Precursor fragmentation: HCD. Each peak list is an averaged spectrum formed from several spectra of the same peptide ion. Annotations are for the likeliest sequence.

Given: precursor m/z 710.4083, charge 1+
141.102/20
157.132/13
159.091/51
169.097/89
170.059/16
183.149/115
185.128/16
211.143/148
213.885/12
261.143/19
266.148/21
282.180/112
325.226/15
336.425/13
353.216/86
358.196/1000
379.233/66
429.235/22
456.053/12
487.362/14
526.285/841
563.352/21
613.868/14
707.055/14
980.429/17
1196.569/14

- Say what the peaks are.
  y2 at 261.143, y3 at 358.196, y4 at 429.235, y5 at 526.285, b2 at 185.128, b3 at 282.180, b4 at 353.216, b6 at 563.352, a2 at 157.132, a4 at 325.226, int(PA-28) at 141.102, int(PA) at 169.097, int(LP-28) at 183.149, int(LP) at 211.143, int(PAP) at 266.148, int(LPAP) at 379.233

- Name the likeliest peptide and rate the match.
  ALPAPIE - very high, 99%

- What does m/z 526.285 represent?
  The identity of the m/z 526.285 peak is y5: the last 5 residues (PAPIE), charge 1+.

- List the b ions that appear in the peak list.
  b2, b3, b4 and b6.

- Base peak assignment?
  What appears at m/z 358.196 is y3, namely the last 3 residues (PIE), charge 1+.

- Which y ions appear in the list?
  y2, y3, y4 and y5.